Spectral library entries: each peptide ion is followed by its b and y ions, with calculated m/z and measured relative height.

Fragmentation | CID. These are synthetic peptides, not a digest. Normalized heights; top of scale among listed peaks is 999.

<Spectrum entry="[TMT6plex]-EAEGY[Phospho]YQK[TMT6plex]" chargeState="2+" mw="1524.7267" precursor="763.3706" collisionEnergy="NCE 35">
<data>
<peak mz="359.21" intensity="579" label="b1"/>
<peak mz="376.28" intensity="470" label="y1"/>
<peak mz="430.25" intensity="400" label="b2"/>
<peak mz="455.72" intensity="20" label="y4++"/>
<peak mz="484.23" intensity="30" label="y5++"/>
<peak mz="504.33" intensity="160" label="y2"/>
<peak mz="559.29" intensity="849" label="b3"/>
<peak mz="616.31" intensity="290" label="b4"/>
<peak mz="667.40" intensity="330" label="y3"/>
<peak mz="859.34" intensity="210" label="b5"/>
<peak mz="910.43" intensity="90" label="y4"/>
<peak mz="967.45" intensity="999" label="y5"/>
<peak mz="1022.41" intensity="170" label="b6"/>
<peak mz="1096.49" intensity="40" label="y6"/>
<peak mz="1150.47" intensity="450" label="b7"/>
<peak mz="1167.53" intensity="639" label="y7"/>
</data>
</Spectrum>

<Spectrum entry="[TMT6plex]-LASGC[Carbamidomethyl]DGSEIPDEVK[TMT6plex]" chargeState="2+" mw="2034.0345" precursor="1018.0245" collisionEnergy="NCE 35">
<data>
<peak mz="343.25" intensity="80" label="b1"/>
<peak mz="376.28" intensity="200" label="y1"/>
<peak mz="414.29" intensity="90" label="b2"/>
<peak mz="475.34" intensity="170" label="y2"/>
<peak mz="501.32" intensity="60" label="b3"/>
<peak mz="558.34" intensity="30" label="b4"/>
<peak mz="604.39" intensity="549" label="y3"/>
<peak mz="659.34" intensity="10" label="y10++"/>
<peak mz="718.38" intensity="50" label="b5"/>
<peak mz="719.41" intensity="60" label="y4"/>
<peak mz="816.47" intensity="999" label="y5"/>
<peak mz="833.40" intensity="989" label="b6"/>
<peak mz="890.42" intensity="50" label="b7"/>
<peak mz="929.55" intensity="190" label="y6"/>
<peak mz="977.46" intensity="100" label="b8"/>
<peak mz="1058.59" intensity="50" label="y7"/>
<peak mz="1106.50" intensity="500" label="b9"/>
<peak mz="1145.63" intensity="40" label="y8"/>
<peak mz="1202.65" intensity="699" label="y9"/>
<peak mz="1219.58" intensity="629" label="b10"/>
<peak mz="1317.67" intensity="40" label="y10"/>
<peak mz="1431.66" intensity="350" label="b12"/>
<peak mz="1477.70" intensity="20" label="y11"/>
<peak mz="1534.73" intensity="40" label="y12"/>
<peak mz="1560.70" intensity="90" label="b13"/>
<peak mz="1621.76" intensity="80" label="y13"/>
<peak mz="1659.77" intensity="90" label="b14"/>
<peak mz="1692.79" intensity="70" label="y14"/>
</data>
</Spectrum>

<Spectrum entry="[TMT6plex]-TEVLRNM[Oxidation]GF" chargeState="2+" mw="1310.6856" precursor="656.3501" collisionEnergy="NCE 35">
<data>
<peak mz="414.76" intensity="500" label="b5++"/>
<peak mz="460.26" intensity="999" label="b2"/>
<peak mz="559.33" intensity="999" label="b3"/>
<peak mz="573.81" intensity="500" label="b8++"/>
<peak mz="672.41" intensity="500" label="b4"/>
<peak mz="852.44" intensity="500" label="y7"/>
</data>
</Spectrum>

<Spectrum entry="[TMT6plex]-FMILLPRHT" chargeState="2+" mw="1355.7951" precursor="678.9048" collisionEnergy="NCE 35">
<data>
<peak mz="257.12" intensity="40" label="y2"/>
<peak mz="377.24" intensity="180" label="b1"/>
<peak mz="413.23" intensity="10" label="y3"/>
<peak mz="490.79" intensity="30" label="y8++"/>
<peak mz="508.28" intensity="210" label="b2"/>
<peak mz="510.28" intensity="220" label="y4"/>
<peak mz="550.85" intensity="749" label="b7++"/>
<peak mz="619.38" intensity="999" label="b8++"/>
<peak mz="621.36" intensity="350" label="b3"/>
<peak mz="623.36" intensity="170" label="y5"/>
<peak mz="734.45" intensity="360" label="b4"/>
<peak mz="736.45" intensity="220" label="y6"/>
<peak mz="847.53" intensity="529" label="b5"/>
<peak mz="849.53" intensity="170" label="y7"/>
<peak mz="944.58" intensity="10" label="b6"/>
<peak mz="980.57" intensity="220" label="y8"/>
<peak mz="1100.69" intensity="120" label="b7"/>
</data>
</Spectrum>

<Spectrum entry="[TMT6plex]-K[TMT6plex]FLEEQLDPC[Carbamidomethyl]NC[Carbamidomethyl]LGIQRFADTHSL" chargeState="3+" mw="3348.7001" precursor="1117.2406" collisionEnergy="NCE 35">
<data>
<peak mz="356.19" intensity="10" label="y3"/>
<peak mz="424.29" intensity="10" label="b3++"/>
<peak mz="457.24" intensity="60" label="y4"/>
<peak mz="488.82" intensity="50" label="b4++"/>
<peak mz="537.77" intensity="10" label="y9++"/>
<peak mz="553.34" intensity="40" label="b5++"/>
<peak mz="572.27" intensity="30" label="y5"/>
<peak mz="587.43" intensity="40" label="b1"/>
<peak mz="617.37" intensity="110" label="b6++"/>
<peak mz="643.30" intensity="10" label="y6"/>
<peak mz="673.91" intensity="30" label="b7++"/>
<peak mz="731.42" intensity="430" label="b8++"/>
<peak mz="734.50" intensity="30" label="b2"/>
<peak mz="759.38" intensity="20" label="y13++"/>
<peak mz="790.37" intensity="20" label="y7"/>
<peak mz="816.40" intensity="30" label="y14++"/>
<peak mz="847.58" intensity="30" label="b3"/>
<peak mz="859.96" intensity="20" label="b10++"/>
<peak mz="896.42" intensity="20" label="y15++"/>
<peak mz="916.98" intensity="30" label="b11++"/>
<peak mz="944.94" intensity="999" label="y16++"/>
<peak mz="946.47" intensity="270" label="y8"/>
<peak mz="976.62" intensity="80" label="b4"/>
<peak mz="997.00" intensity="60" label="b12++"/>
<peak mz="1002.46" intensity="80" label="y17++"/>
<peak mz="1053.54" intensity="120" label="b13++"/>
<peak mz="1059.00" intensity="60" label="y18++"/>
<peak mz="1074.53" intensity="80" label="y9"/>
<peak mz="1082.05" intensity="50" label="b14++"/>
<peak mz="1105.67" intensity="40" label="b5"/>
<peak mz="1138.59" intensity="30" label="b15++"/>
<peak mz="1187.62" intensity="30" label="y10"/>
<peak mz="1202.62" intensity="30" label="b16++"/>
<peak mz="1233.72" intensity="70" label="b6"/>
<peak mz="1244.64" intensity="90" label="y11"/>
<peak mz="1280.67" intensity="50" label="b17++"/>
<peak mz="1308.61" intensity="10" label="y22++"/>
<peak mz="1346.81" intensity="60" label="b7"/>
<peak mz="1354.21" intensity="20" label="b18++"/>
<peak mz="1357.72" intensity="30" label="y12"/>
<peak mz="1382.15" intensity="10" label="y23++"/>
<peak mz="1389.73" intensity="90" label="b19++"/>
<peak mz="1447.24" intensity="529" label="b20++"/>
<peak mz="1461.84" intensity="959" label="b8"/>
<peak mz="1497.76" intensity="90" label="b21++"/>
<peak mz="1517.75" intensity="20" label="y13"/>
<peak mz="1631.80" intensity="20" label="y14"/>
<peak mz="1888.88" intensity="110" label="y16"/>
</data>
</Spectrum>

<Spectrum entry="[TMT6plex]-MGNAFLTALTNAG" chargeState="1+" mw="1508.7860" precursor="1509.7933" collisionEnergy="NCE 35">
<data>
<peak mz="532.28" intensity="150" label="b3"/>
<peak mz="603.31" intensity="170" label="b4"/>
<peak mz="750.38" intensity="529" label="b5"/>
<peak mz="863.46" intensity="589" label="b6"/>
<peak mz="964.51" intensity="609" label="b7"/>
<peak mz="1035.55" intensity="799" label="b8"/>
<peak mz="1148.63" intensity="999" label="b9"/>
<peak mz="1149.59" intensity="110" label="y12"/>
<peak mz="1249.68" intensity="430" label="b10"/>
<peak mz="1363.72" intensity="500" label="b11"/>
<peak mz="1434.76" intensity="739" label="b12"/>
</data>
</Spectrum>

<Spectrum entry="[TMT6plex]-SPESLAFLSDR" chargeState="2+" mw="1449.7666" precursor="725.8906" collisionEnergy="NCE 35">
<data>
<peak mz="290.15" intensity="30" label="y2"/>
<peak mz="317.20" intensity="300" label="b1"/>
<peak mz="377.18" intensity="30" label="y3"/>
<peak mz="490.26" intensity="70" label="y4"/>
<peak mz="543.30" intensity="220" label="b3"/>
<peak mz="567.79" intensity="20" label="y10++"/>
<peak mz="630.33" intensity="130" label="b4"/>
<peak mz="637.33" intensity="120" label="y5"/>
<peak mz="708.37" intensity="180" label="y6"/>
<peak mz="743.41" intensity="160" label="b5"/>
<peak mz="814.45" intensity="400" label="b6"/>
<peak mz="821.45" intensity="70" label="y7"/>
<peak mz="908.48" intensity="340" label="y8"/>
<peak mz="961.52" intensity="340" label="b7"/>
<peak mz="1037.53" intensity="30" label="y9"/>
<peak mz="1074.60" intensity="180" label="b8"/>
<peak mz="1134.58" intensity="999" label="y10"/>
<peak mz="1161.64" intensity="50" label="b9"/>
<peak mz="1276.66" intensity="470" label="b10"/>
</data>
</Spectrum>